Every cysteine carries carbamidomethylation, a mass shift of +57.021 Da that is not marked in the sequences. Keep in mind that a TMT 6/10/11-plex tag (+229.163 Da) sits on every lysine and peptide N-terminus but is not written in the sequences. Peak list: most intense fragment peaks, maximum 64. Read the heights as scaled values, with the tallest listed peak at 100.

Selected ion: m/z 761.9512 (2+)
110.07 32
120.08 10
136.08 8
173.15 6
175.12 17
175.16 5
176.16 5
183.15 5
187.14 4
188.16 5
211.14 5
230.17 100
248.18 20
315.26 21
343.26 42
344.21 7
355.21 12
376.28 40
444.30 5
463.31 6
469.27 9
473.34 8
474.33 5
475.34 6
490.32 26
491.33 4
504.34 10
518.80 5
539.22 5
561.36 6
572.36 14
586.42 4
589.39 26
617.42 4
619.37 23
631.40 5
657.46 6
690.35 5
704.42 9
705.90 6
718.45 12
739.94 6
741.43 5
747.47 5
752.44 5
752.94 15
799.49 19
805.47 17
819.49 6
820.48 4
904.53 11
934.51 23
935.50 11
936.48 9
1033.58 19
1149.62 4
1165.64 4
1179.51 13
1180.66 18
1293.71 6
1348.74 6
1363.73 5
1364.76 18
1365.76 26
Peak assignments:
ion	m/z
immonium F	120.08
tag ion	230.17
a1	315.26
b1	343.26
y1	376.28
b2	490.32
y3-NH3	572.36
y3	589.39
b3	619.37
y4	704.42
b4	718.45
p-H2O++	752.94
y5	805.47
b5	819.49
y6	904.53
b6	934.51
b7	1033.58
Peptide: LFEVTDVNK (0.99)
Mods: only the fixed ones
Chemical formula: C64[13C]8H117N13[15N]2O20
Calculated mass: 1521.8808 Da
Matched intensity: 51%
Bonds covered: 8 of 8
Protein match: IQ motif and SEC7 domain-containing protein 3 (Iqsec3, Q76M68)
Residues: 878-886
Precursor neutral mass: 1521.888 Da

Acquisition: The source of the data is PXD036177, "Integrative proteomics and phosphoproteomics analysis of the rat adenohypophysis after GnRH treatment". Organism of origin: Rattus norvegicus. Sample conditions: material: adenohypophysis; multiplexed conditions: negative control and GnRH (gonadorelin) treated. Enzymatic digestion was performed using trypsin. Data were collected with HCD fragmentation on Q Exactive HF.